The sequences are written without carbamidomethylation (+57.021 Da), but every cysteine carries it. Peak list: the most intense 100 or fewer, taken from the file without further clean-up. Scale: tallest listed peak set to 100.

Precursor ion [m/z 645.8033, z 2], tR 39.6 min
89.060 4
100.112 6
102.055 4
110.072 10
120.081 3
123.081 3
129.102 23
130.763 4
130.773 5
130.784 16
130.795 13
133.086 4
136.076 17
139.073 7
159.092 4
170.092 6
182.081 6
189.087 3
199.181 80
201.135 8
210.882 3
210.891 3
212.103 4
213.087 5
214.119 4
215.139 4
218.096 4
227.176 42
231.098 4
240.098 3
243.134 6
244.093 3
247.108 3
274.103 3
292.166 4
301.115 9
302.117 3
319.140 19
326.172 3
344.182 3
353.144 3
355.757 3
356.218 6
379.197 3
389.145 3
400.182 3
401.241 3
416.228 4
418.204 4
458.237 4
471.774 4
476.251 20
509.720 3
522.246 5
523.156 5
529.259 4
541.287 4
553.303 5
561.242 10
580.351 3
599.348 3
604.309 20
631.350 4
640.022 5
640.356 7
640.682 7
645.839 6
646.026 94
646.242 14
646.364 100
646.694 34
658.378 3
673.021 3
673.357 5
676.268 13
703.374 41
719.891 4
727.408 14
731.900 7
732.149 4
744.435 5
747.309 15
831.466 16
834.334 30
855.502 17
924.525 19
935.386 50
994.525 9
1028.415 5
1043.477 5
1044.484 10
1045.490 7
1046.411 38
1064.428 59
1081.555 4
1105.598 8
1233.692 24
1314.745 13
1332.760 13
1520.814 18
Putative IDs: {"LLETSADNQHY": "99%"}
Mods: none | Chemical formula: C55H83N15O21 | Calculated monoisotopic mass: 1289.5888 Da | Precursor error: +2.5 ppm | Bond coverage: 8 of 10 | Protein: WD repeat-containing protein 11 (WDR11, Q9BZH6) | Species: Homo sapiens | Order not fixed by the main ion series: N8-Q9
What each peak is:
182.08 → y1
319.14 → y2
561.24 → y4
676.27 → y5
747.31 → y6
834.33 → y7
935.39 → y8
1064.43 → y9
227.18 → b2
356.22 → b3
1046.41 → y9-H2O
199.18 → a2
189.09 → internal TS
213.09 → internal ET-H2O
215.14 → internal LE-CO
231.10 → internal ET
243.13 → internal LE
274.10 → internal SAD
301.12 → internal ADN
326.17 → internal LET-H2O
344.18 → internal LET
102.06 → immonium E
110.07 → immonium H
136.08 → immonium Y
302.12 → internal ADN M+1

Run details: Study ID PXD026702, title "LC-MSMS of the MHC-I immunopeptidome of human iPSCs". The sample was sourced from Homo sapiens. Conditions of this sample: strain: Fibro-iPSC; material: cells; treatment: interferon gamma; dose: 40 ng/mL; time: 72 hours; extract: MHC class I immunoprecipitation (W6/32). No digest: the peptides were measured without adding a protease. The data come from Q Exactive HF.